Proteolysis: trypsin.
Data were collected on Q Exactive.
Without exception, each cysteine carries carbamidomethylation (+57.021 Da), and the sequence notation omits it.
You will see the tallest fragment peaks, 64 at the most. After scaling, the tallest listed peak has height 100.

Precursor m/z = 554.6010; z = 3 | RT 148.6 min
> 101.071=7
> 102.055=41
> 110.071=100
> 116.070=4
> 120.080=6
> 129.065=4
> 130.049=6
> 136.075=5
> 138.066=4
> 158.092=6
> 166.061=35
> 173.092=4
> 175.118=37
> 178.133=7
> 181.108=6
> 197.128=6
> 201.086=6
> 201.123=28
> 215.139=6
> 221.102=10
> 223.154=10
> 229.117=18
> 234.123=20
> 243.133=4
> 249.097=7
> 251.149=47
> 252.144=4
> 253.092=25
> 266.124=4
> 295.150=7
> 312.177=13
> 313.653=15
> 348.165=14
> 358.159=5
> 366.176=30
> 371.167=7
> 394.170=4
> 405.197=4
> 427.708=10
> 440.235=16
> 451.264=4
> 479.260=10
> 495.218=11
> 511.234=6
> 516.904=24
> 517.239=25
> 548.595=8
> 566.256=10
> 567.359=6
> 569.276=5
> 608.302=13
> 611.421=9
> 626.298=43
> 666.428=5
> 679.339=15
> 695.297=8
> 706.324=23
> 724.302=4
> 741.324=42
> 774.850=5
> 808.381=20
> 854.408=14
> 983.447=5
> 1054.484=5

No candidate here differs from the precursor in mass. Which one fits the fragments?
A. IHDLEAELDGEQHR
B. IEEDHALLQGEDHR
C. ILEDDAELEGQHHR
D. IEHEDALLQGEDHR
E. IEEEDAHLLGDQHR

A, peptide IHDLEAELDGEQHR. b and y ions matched: 20 for A, 10 for B, 3 for C, 10 for D and 5 for E.

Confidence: secure, 99%
Ions assigned:
175.118: y1
312.177: y2
440.235: y3
569.276: y4
626.298: y5
313.653: y5²⁺
741.324: y6
371.167: y6²⁺
854.408: y7
427.708: y7²⁺
983.447: y8
1054.484: y9
706.324: y12²⁺
774.850: y13²⁺
516.904: y13³⁺
251.149: b2
366.176: b3
479.260: b4
608.302: b5
679.339: b6
808.381: b7
158.092: y1-NH3
295.150: y2-NH3
724.302: y6-NH3
348.165: b3-H2O
223.154: a2
451.264: a4
548.595: prec-H2O³⁺
173.092: int(EA-CO)
201.086: int(EA)
201.123: int(DL-CO)
215.139: int(LE-CO)
229.117: int(DL)
243.133: int(LE)
253.092: int(HD)
266.124: int(QH)
358.159: int(DLE)
495.218: int(HDLE)
101.071: Imm-Q
102.055: Imm-E
110.071: Imm-H
517.239: y13³⁺ 13C